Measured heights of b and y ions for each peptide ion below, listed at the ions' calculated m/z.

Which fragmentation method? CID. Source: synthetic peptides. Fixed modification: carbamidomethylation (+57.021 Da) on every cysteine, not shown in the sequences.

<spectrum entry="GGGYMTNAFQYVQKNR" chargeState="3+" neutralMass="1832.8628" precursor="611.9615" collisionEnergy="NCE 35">
<peak_mz>172.072 175.119 209.132 273.161 289.162 322.696 335.135 404.227 417.257 466.175 468.257 545.315 567.223 577.309 634.331 644.384 681.266 684.855 750.375 773.361 807.447 830.383 831.906 860.417 888.928 899.372 935.506 1027.430 1082.574 1153.611 1190.494 1289.562</peak_mz>
<rel_int>1 1 1 2 15 6 81 24 5 111 28 14 31 45 157 4 8 683 999 5 7 3 180 191 1 4 3 2 1 1 1 1</rel_int>
<assignment>"b(3)+" "y(1)+" "y(3)++" "y(4)++" "y(2)+" "y(5)++" "b(4)+" "y(6)++" "y(3)+" "b(5)+" "y(7)++" "y(4)+" "b(6)+" "y(9)++" "y(10)++" "y(5)+" "b(7)+" "y(11)++" "y(12)++" "b(14)++" "y(6)+" "b(15)++" "y(13)++" "y(14)++" "y(15)++" "b(9)+" "y(7)+" "b(10)+" "y(8)+" "y(9)+" "b(11)+" "b(12)+"</assignment>
</spectrum>

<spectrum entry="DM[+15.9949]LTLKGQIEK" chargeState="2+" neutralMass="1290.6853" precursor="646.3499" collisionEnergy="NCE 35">
<peak_mz>263.070 276.155 351.711 359.694 376.154 388.205 389.239 408.253 452.234 477.201 515.319 517.298 573.297 574.320 588.836 590.285 702.414 718.380 775.402 815.499 903.460 916.546 1016.544 1029.630 1145.587</peak_mz>
<rel_int>154 75 3 8 76 1 52 3 12 97 215 37 56 527 999 64 332 23 32 271 99 406 148 209 177</rel_int>
<assignment>"b(2)+" "y(2)+" "y(6)++" "b(6)++" "b(3)+" "b(7)++" "y(3)+" "y(7)++" "b(8)++" "b(4)+" "y(9)++" "y(4)+" "b(10)++" "y(5)+" "y(10)++" "b(5)+" "y(6)+" "b(6)+" "b(7)+" "y(7)+" "b(8)+" "y(8)+" "b(9)+" "y(9)+" "b(10)+"</assignment>
</spectrum>

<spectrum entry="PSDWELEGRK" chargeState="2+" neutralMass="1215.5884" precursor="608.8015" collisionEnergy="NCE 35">
<peak_mz>185.092 300.119 303.214 360.235 366.206 459.246 486.198 489.278 516.759 535.749 560.275 602.362 615.241 728.325 731.405 857.368 914.389 917.484 1032.511 1070.490 1119.543</peak_mz>
<rel_int>50 586 43 590 24 575 325 511 709 271 978 716 156 185 865 210 40 999 406 214 299</rel_int>
<assignment>"b(2)+" "b(3)+" "y(2)+" "y(3)+" "y(6)++" "y(7)++" "b(4)+" "y(4)+" "y(8)++" "b(9)++" "y(9)++" "y(5)+" "b(5)+" "b(6)+" "y(6)+" "b(7)+" "b(8)+" "y(7)+" "y(8)+" "b(9)+" "y(9)+"</assignment>
</spectrum>

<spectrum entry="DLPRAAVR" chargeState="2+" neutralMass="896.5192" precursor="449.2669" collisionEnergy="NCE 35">
<peak_mz>175.119 208.634 229.118 274.187 277.158 286.685 335.211 345.224 362.211 391.753 416.262 482.272 553.309 572.363 624.346 669.415 723.415</peak_mz>
<rel_int>45 1 6 3 1 4 89 4 2 999 19 5 2 1 8 4 61</rel_int>
<assignment>"y(1)+" "y(4)++" "b(2)+" "y(2)+" "b(5)++" "y(5)++" "y(6)++" "y(3)+" "b(7)++" "y(7)++" "y(4)+" "b(4)+" "b(5)+" "y(5)+" "b(6)+" "y(6)+" "b(7)+"</assignment>
</spectrum>

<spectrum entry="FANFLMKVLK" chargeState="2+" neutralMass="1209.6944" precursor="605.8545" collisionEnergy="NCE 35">
<peak_mz>219.113 260.197 309.704 333.156 359.265 366.246 426.725 439.780 476.260 480.224 487.360 496.802 532.320 532.802 593.308 618.401 724.349 731.485 852.444 878.553 951.512 992.596 1063.633 1064.596</peak_mz>
<rel_int>93 159 2 249 151 11 16 57 24 137 217 999 296 168 152 430 76 725 52 417 330 400 86 537</rel_int>
<assignment>"b(2)+" "y(2)+" "y(5)++" "b(3)+" "y(3)+" "y(6)++" "b(7)++" "y(7)++" "b(8)++" "b(4)+" "y(4)+" "y(8)++" "y(9)++" "b(9)++" "b(5)+" "y(5)+" "b(6)+" "y(6)+" "b(7)+" "y(7)+" "b(8)+" "y(8)+" "y(9)+" "b(9)+"</assignment>
</spectrum>

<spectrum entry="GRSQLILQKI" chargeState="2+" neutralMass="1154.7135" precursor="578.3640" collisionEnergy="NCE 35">
<peak_mz>214.130 260.197 271.656 301.162 328.198 364.257 384.740 388.255 428.287 429.220 448.769 471.803 501.340 512.817 542.305 549.853 614.424 655.389 727.508 768.473 855.566 896.531 942.598 1024.626 1098.699</peak_mz>
<rel_int>10 206 2 9 12 1 37 52 2 35 24 2 150 75 141 1 40 635 14 615 3 999 20 39 1</rel_int>
<assignment>"b(2)+" "y(2)+" "b(5)++" "b(3)+" "b(6)++" "y(6)++" "b(7)++" "y(3)+" "y(7)++" "b(4)+" "b(8)++" "y(8)++" "y(4)+" "b(9)++" "b(5)+" "y(9)++" "y(5)+" "b(6)+" "y(6)+" "b(7)+" "y(7)+" "b(8)+" "y(8)+" "b(9)+" "y(9)+"</assignment>
</spectrum>

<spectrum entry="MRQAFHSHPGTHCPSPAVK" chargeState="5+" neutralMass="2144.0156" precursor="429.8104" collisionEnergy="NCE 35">
<peak_mz>147.113 159.113 207.639 208.607 244.126 246.181 251.155 299.682 317.218 317.660 332.492 332.836 351.843 364.843 379.697 383.851 384.194 386.190 414.271 416.207 417.533 448.226 463.219 487.245 498.235 498.750 501.303 504.577 516.563 527.261 546.761 548.914 553.600 575.787 577.279 577.925 598.356 610.275 625.796 633.955 634.313 644.317 687.833 694.325 756.362 758.387 771.372 774.341 858.404 865.415 995.463 996.493 1053.515</peak_mz>
<rel_int>30 1 13 4 8 16 4 143 36 36 46 46 70 28 232 31 999 23 284 34 88 72 239 39 499 499 50 83 121 33 14 12 41 61 6 74 194 6 18 298 298 4 3 51 1 6 24 3 19 1 2 1 1</rel_int>
<assignment>"y(1)+" "y(3)++" "y(4)++" "b(3)++" "b(4)++" "y(2)+" "y(5)++" "y(6)++" "y(3)+" "b(5)++" "b(8)+++" "y(9)+++" "y(10)+++" "b(9)+++" "y(7)++" "b(10)+++" "y(11)+++" "b(6)++" "y(4)+" "b(3)+" "b(11)+++" "y(8)++" "b(12)+++" "b(4)+" "b(8)++" "y(9)++" "y(5)+" "y(14)+++" "b(13)+++" "y(10)++" "b(9)++" "b(14)+++" "y(15)+++" "y(11)++" "y(16)+++" "b(15)+++" "y(6)+" "b(16)+++" "b(11)++" "b(17)+++" "b(5)+" "y(12)++" "y(13)++" "b(12)++" "y(14)++" "y(7)+" "b(6)+" "b(13)++" "b(7)+" "y(16)++" "b(8)+" "y(9)+" "y(10)+"</assignment>
</spectrum>